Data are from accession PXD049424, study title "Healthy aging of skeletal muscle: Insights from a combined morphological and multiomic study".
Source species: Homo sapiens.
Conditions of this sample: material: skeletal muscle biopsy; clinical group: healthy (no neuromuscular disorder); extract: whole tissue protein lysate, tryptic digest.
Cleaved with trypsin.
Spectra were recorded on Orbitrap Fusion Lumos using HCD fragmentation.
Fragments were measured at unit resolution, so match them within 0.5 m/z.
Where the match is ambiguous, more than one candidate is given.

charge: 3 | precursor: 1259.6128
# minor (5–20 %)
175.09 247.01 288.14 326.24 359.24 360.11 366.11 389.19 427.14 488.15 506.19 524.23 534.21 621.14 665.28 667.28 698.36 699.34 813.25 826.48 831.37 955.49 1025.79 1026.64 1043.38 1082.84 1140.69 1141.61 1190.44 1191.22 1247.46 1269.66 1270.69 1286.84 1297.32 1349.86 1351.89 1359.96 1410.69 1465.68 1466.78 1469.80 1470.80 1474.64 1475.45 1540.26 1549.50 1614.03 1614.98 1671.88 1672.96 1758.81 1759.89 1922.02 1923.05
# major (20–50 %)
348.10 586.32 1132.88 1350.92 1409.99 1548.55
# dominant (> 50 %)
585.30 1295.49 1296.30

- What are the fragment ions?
  175.09 [y1], 359.24 [y3], 488.15 [y4], 585.30 [y5], 698.36 [y6], 826.48 [y7], 955.49 [y8], 1140.69 [y10], 1269.66 [y11], 1469.80 [y13], 1671.88 [y15], 1758.81 [y16], 1922.02 [y17], 1025.79 [y19 2+], 1132.88 [y21 2+], 1190.44 [y22 2+], 831.37 [y23 3+], 1295.49 [y24 2+], 1409.99 [y26 2+], 1474.64 [y27 2+], 366.11 [b3], 1540.26 [b27 2+], 247.01 [b2-H2O], 348.10 [b3-H2O], 534.21 [b4-H2O], 665.28 [b5-H2O], 813.25 [b6-NH3], 1043.38 [b8-NH3], 524.23 [a4], 1465.68 [y27-NH3 2+ or y27-H2O 2+], 586.32 [y5 isotope], 699.34 [y6 isotope], 1270.69 [y11 isotope], 1470.80 [y13 isotope], 1672.96 [y15 isotope], 1759.89 [y16 isotope], 1923.05 [y17 isotope]

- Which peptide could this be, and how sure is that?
  1. YTTWMFETQPIDTLGAYSSDTVENAEKIPELAR, 90%

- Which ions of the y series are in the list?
  y1, y3, y4, y5, y6, y7, y8, y10, y11, y13, y15, y16, y17, y19, y21, y22, y23, y24, y26 and y27.

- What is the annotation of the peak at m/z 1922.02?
  The ion at m/z 1922.02 is y17, corresponding to the last 17 residues (YSSDTVENAEKIPELAR), charge 1+.

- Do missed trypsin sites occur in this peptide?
  1 skipped, after K27.